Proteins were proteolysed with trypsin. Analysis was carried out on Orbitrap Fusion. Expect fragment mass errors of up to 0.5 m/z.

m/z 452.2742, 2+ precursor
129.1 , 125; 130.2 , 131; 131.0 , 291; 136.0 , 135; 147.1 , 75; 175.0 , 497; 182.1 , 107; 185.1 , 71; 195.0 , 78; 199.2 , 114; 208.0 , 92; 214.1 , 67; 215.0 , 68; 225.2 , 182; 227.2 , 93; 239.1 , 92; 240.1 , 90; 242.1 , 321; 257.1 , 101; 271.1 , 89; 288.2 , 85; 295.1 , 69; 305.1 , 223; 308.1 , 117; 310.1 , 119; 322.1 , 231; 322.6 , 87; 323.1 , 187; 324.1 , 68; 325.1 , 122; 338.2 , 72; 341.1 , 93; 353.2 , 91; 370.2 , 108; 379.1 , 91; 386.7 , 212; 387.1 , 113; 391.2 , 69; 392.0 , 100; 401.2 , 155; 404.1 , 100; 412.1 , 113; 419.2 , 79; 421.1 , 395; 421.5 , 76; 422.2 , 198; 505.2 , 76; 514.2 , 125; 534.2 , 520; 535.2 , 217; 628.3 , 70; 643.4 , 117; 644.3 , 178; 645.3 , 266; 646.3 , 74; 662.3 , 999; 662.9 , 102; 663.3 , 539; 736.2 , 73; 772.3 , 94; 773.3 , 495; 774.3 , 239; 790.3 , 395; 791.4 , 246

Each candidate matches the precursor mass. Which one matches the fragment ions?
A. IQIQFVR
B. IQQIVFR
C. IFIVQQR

B fits best. Number of matched b and y ions: 5 for A, 8 for B and 4 for C.

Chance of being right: 0.99
Ions assigned:
175.0 → y1
214.1 → a2
242.1 → b2
322.1 → y2
353.2 → b3-17
370.2 → b3
404.1 → y3-17
421.1 → y3
534.2 → y4
535.2 → y4 iso1
645.3 → y5-17
646.3 → y5-17 iso1
662.3 → y5
773.3 → y6-17
774.3 → y6-17 iso1
790.3 → y6
791.4 → y6 iso1